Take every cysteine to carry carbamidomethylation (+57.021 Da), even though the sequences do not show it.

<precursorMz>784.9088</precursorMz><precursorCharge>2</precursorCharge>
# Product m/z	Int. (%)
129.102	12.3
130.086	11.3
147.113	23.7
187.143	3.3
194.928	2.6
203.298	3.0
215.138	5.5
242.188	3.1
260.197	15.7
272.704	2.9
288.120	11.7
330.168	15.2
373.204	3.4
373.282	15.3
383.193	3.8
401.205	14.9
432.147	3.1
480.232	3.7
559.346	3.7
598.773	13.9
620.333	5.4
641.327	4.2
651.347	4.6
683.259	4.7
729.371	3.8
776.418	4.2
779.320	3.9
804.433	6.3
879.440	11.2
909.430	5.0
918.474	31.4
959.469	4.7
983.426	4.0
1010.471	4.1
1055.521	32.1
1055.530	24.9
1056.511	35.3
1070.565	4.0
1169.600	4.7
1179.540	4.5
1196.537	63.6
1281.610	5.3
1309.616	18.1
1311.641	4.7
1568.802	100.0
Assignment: LTDALHNNMADLLK, 99%
Chemical formula: C67H113N19O22S; Mass error: +0.1 ppm; Backbone bonds with an ion: 11 of 13; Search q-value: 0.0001; Precursor neutral mass: 1567.803 Da; Order not shown by the fragments: L1-T2, A10-D11
Assigned peaks: 147.113 y1, 260.197 y2, 373.282 y3, 559.346 y5, 804.433 y7, 918.474 y8, 1055.530 y9, 620.333 y11++, 215.138 b2, 330.168 b3, 401.205 b4, 651.347 b6, 383.193 b7++, 879.440 b8, 1010.471 b9, 1196.537 b11, 598.773 b11++, 1309.616 b12, 129.102 y1-H2O, 130.086 y1-NH3, 242.188 y2-H2O, 187.143 a2, 288.120 int. TDA

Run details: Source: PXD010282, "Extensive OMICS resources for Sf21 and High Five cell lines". The study covers Spodoptera frugiperda and Trichoplusia ni. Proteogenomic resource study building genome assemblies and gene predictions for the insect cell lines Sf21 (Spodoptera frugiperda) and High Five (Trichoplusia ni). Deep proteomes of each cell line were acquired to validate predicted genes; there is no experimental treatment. Sample details: strain: High Five; material: cells; extract: tryptic peptides, high pH reversed-phase prefractionated; method: MaxQuant Andromeda peak list, HCD FTMS. Proteolytic enzyme: trypsin. The software merged each recognised isotope cluster into one peak at charge 1.